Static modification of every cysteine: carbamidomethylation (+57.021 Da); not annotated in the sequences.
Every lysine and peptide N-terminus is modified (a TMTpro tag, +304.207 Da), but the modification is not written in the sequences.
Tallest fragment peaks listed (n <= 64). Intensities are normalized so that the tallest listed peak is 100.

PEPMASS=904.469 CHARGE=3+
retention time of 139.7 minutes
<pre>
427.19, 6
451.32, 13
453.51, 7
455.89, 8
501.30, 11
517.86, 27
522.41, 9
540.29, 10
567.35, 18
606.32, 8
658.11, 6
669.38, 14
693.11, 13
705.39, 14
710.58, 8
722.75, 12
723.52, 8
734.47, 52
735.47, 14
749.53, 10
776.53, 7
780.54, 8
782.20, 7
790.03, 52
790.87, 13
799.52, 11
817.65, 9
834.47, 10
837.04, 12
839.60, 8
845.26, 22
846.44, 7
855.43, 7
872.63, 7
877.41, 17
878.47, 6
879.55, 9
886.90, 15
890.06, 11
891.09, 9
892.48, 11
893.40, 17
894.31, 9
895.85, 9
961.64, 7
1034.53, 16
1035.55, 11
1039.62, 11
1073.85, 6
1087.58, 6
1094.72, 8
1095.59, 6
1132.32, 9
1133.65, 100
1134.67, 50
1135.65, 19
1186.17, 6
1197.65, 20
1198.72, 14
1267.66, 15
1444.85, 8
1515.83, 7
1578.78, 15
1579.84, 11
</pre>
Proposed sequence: GPFVEAEVPDVDLECP(ox)DAK
Certainty: very low
Neutral mass: 2710.385 Da
Fragment assignments:
1133.65 → b8
790.03 → y11 2+
1134.67 → b8 M+1
567.35 → b8 2+
893.40 → y5-NH3
1034.53 → b7
1267.66 → y8
1578.78 → y11
705.39 → b4
451.32 → y1
722.75 → b11 2+
837.04 → b13 2+
892.48 → y5-H2O or b14-H2O 2+
1039.62 → y6
1579.84 → y11 M+1
1035.55 → b7 M+1
834.47 → b5
894.31 → y5-NH3 M+1
522.41 → y2
1444.85 → b11
780.54 → b12 2+
606.32 → b3
455.89 → y5 2+
839.60 → y12 2+

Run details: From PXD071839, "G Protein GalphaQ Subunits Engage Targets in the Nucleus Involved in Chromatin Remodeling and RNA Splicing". The sample derives from Homo sapiens. The sample: strain: HEK293A; material: cells; extract: streptavidin pulldown of biotinylated proteins; multiplexed conditions: Galphaq(Q209L)-TurboID, Galphaq(wild type)-TurboID, TurboID-CaaX control. Proteolysis: trypsin. Precursors were fragmented using CID; instrument: Orbitrap Fusion. Fragments were measured at unit resolution, so match them within 0.5 m/z.